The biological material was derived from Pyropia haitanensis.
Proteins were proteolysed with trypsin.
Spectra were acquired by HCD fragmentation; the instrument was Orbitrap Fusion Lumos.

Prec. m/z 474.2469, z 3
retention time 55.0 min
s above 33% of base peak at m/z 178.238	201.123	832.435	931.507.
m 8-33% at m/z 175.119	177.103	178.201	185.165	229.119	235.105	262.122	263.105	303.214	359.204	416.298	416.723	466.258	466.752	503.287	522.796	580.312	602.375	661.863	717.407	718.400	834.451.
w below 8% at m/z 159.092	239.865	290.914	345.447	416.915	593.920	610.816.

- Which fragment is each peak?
  175.119 -> y1 | 303.214 -> y2 | 416.298 -> y3 | 602.375 -> y4 | 717.407 -> y5 | 359.204 -> y5^2 | 832.435 -> y6 | 416.723 -> y6^2 | 931.507 -> y7 | 466.258 -> y7^2 | 522.796 -> y8^2 | 580.312 -> y9^2 | 262.122 -> b3 | 201.123 -> int(DL-28) | 229.119 -> int(DL) | 263.105 -> int(FD) | 159.092 -> imm(W)

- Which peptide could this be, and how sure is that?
  GGFDLVDDWLKR (0.99)

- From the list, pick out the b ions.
  b3.

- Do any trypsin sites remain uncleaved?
  1, on the C-terminal side of K11.

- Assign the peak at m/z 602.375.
  It is y4 at m/z 602.375: the last 4 residues (WLKR), charge 1+.

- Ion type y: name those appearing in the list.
  y1, y2, y3, y4, y5, y6, y7, y8 and y9.